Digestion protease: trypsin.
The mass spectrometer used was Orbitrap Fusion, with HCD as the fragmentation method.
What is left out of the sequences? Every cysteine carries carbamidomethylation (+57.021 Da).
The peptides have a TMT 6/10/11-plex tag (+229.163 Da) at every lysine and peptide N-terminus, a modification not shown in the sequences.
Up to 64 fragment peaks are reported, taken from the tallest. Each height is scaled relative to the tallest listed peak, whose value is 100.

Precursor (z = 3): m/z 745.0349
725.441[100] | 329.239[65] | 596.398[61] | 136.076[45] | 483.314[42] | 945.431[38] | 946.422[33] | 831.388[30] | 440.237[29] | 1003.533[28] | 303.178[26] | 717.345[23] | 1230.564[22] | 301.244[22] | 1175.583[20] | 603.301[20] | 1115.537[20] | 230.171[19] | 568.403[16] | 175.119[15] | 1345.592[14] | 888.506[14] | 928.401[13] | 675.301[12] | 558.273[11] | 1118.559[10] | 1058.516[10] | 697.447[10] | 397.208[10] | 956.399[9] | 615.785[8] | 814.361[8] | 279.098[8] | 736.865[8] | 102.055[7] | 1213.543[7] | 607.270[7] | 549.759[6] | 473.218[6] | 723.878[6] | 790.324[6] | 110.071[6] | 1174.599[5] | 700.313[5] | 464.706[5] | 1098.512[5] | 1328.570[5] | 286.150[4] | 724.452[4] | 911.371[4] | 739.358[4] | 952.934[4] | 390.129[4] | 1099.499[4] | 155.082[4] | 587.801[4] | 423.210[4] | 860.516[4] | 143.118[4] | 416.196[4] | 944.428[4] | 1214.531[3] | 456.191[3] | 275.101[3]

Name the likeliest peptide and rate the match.
VPGIEYDN(+0.98)GLNNNYHQR
Confidence in the match: 99%

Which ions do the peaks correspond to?
imm. E at 102.055 | imm. H at 110.071 | imm. Y at 136.076 | PG internal at 155.082 | y(1) at 175.119 | whole tag at 230.171 | YD internal at 279.098 | y(2)-17 at 286.150 | a(1) at 301.244 | y(2) at 303.178 | b(1) at 329.239 | PGIE internal at 397.208 | y(6)^2+ at 416.196 | y(3)-17 at 423.210 | y(3) at 440.237 | y(7)-17^2+ at 464.706 | y(7)^2+ at 473.218 | b(3) at 483.314 | y(9)-17^2+ at 549.759 | y(9)^2+ at 558.273 | a(4) at 568.403 | b(4) at 596.398 | y(4) at 603.301 | y(10)-17^2+ at 607.270 | y(10)^2+ at 615.785 | PGIEYD internal at 675.301 | a(5) at 697.447 | y(5)-17 at 700.313 | y(5) at 717.345 | b(5) at 725.441 | precursor-17^3+ at 739.358 | y(6)-17 at 814.361 | y(6) at 831.388 | a(6) at 860.516 | b(6) at 888.506 | y(7)-17 at 928.401 | y(7) at 945.431 | y(16)^2+ at 952.934 | b(7) at 1003.533 | y(8) at 1058.516 | y(9)-17 at 1098.512 | y(9) at 1115.537 | b(8) at 1118.559 | b(9) at 1175.583 | y(10)-17 at 1213.543 | y(10) at 1230.564 | y(11)-17 at 1328.570 | y(11) at 1345.592

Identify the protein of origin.
Peptidase M11 gametolysin domain-containing protein (CHLRE_06g278165v5, A0A2K3DP12), residues 539 to 555.

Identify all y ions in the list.
y1, y2, y3, y4, y5, y6, y7, y8, y9, y10, y11 and y16.

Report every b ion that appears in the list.
b1, b3, b4, b5, b6, b7, b8 and b9.